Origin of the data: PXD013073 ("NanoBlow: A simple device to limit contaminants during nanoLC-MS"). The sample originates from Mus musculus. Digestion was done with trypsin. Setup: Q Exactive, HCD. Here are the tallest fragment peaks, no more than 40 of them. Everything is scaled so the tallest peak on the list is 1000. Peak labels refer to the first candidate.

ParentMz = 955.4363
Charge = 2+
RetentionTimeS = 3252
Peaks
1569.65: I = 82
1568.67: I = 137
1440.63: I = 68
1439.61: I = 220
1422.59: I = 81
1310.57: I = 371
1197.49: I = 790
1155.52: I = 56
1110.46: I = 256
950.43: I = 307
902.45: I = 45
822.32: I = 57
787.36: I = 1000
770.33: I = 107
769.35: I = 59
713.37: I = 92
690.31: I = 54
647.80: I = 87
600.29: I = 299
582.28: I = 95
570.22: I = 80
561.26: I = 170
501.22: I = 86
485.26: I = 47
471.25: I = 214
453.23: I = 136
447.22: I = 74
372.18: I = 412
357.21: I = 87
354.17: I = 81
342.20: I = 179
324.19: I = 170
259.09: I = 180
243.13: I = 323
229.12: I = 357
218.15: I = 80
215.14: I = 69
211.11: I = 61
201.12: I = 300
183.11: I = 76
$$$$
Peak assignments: {"201.12": "a2", "211.11": "b2-H2O", "215.14": "int(LE-CO)", "218.15": "y2", "229.12": "b2", "243.13": "int(LE)", "259.09": "int(EE)", "324.19": "b3-H2O", "342.20": "b3", "354.17": "int(LEE-H2O)", "372.18": "int(LEE)", "447.22": "y4", "453.23": "b4-H2O", "471.25": "b4", "485.26": "int(LEEI)", "561.26": "y5", "570.22": "int(PENND)", "582.28": "b5-H2O", "600.29": "b5", "690.31": "y6", "713.37": "b6", "769.35": "y7-H2O", "770.33": "y7-NH3", "787.36": "y7", "950.43": "y8", "1110.46": "y9", "1197.49": "y10", "1310.57": "y11", "1422.59": "y12-NH3", "1439.61": "y12", "1568.67": "y13"}
Peptide matches: {"EVLEEISC[Carbamidomethyl]YPENNDAK": 0.99}
PTMs: carbamidomethylation on C8; Molecular formula: C80H124N20O32S; Mass error: +8.9 ppm; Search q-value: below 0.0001; Source protein: Peripheral plasma membrane protein CASK (Cask, O70589); Location: 411-426; Organism: Mus musculus